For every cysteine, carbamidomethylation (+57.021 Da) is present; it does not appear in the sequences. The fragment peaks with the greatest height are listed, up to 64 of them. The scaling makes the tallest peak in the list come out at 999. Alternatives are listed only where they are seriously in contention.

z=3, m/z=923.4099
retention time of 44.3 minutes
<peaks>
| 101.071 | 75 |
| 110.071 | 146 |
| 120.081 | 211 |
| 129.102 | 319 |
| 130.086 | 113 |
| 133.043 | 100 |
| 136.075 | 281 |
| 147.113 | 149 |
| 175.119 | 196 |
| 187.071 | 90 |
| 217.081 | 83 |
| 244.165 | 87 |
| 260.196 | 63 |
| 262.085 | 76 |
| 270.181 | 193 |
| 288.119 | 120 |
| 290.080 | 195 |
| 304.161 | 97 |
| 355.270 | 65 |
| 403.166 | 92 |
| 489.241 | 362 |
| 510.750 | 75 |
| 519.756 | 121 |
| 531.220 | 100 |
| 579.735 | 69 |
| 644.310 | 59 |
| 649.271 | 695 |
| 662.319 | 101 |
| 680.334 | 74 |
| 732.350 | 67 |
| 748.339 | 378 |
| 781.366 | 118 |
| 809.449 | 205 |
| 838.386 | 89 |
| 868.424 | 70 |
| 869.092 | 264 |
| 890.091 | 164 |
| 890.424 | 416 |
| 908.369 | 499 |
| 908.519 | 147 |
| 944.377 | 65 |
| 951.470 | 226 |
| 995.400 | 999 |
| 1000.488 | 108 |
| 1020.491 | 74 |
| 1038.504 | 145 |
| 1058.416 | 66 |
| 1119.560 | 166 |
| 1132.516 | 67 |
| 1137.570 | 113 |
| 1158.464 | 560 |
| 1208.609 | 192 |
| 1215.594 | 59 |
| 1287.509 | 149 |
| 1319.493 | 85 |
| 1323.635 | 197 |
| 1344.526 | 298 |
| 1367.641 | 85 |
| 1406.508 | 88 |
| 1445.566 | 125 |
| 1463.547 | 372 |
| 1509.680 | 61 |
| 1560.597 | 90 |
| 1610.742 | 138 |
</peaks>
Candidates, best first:
- CELQIHGLSVADTGEYSCVCGQER	99%
PTMs: only the fixed ones
Formula: C112H178N34O42S3
Matched intensity: 68%
Cleavages seen: 21 of 23
Observed mass: 2767.208 Da
Residues whose order the peaks leave open: C1-E2, G21-Q22
Fragment assignments: Imm-Q = 101.07, Imm-H = 110.07, a1 = 133.04, Imm-Y = 136.08, y1 = 175.12, int AD = 187.07, int DT = 217.08, a2 = 262.09, int ADT = 288.12, b2 = 290.08, y2 = 304.16, b3 = 403.17, y4 = 489.24, b9-H2O²⁺ = 510.75, b9²⁺ = 519.76, b4 = 531.22, y9²⁺ = 579.74, b5 = 644.31, y5 = 649.27, b12²⁺ = 662.32, b14-H2O²⁺ = 732.35, y6 = 748.34, b6 = 781.37, b7 = 838.39, y7 = 908.37, b8 = 951.47, y8 = 995.40, b9-H2O = 1020.49, b9 = 1038.50, b10-H2O = 1119.56, b10 = 1137.57, y9 = 1158.46, b11 = 1208.61, y10 = 1287.51, b12 = 1323.64, y11 = 1344.53, y12 = 1445.57, y13 = 1560.60, b15 = 1610.74

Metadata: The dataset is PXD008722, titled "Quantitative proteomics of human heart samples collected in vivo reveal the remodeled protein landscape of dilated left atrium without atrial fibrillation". Taxon: Homo sapiens. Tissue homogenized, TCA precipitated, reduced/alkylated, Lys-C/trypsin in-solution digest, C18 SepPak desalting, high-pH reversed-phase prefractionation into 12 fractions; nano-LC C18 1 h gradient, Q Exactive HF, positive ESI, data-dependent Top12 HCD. The sample: material: right atrium biopsy; clinical group: mitral valve regurgitation; fraction: 9. Digestion enzyme: trypsin. Spectra were acquired by HCD fragmentation.